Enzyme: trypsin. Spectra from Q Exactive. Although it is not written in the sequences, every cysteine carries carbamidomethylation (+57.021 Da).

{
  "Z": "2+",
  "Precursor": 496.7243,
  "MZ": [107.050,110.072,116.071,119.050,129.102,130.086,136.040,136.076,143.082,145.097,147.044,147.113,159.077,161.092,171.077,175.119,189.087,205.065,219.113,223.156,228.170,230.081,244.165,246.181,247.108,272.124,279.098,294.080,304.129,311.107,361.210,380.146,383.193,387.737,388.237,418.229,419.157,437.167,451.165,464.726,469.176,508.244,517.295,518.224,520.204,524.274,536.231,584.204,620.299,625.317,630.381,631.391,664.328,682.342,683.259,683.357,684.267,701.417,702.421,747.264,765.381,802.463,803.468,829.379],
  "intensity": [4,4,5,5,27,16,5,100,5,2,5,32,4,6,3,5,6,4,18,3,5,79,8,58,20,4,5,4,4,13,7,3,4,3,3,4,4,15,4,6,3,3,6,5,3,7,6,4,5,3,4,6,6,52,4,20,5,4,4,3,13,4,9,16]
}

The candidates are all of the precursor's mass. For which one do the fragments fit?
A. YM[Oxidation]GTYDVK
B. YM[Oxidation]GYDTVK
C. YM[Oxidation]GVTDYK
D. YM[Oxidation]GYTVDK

Chosen: A (YM[Oxidation]GTYDVK).

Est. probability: 99%
Ions assigned: 129.102 y1-H2O, 130.086 y1-NH3, 136.076 imm Y, 147.113 y1, 159.077 int. GT, 205.065 int. M[Oxidation]G, 228.170 y2-H2O, 246.181 y2, 247.108 b2-CH4SO, 279.098 int. YD, 304.129 b3-CH4SO, 311.107 b2, 361.210 y3, 380.146 int. TYD, 437.167 int. GTYD, 451.165 b4-H2O, 464.726 prec-CH4SO^2, 469.176 b4, 524.274 y4, 625.317 y5, 664.328 y6-H2O, 682.342 y6, 747.264 b6, 765.381 y7-CH4SO, 829.379 y7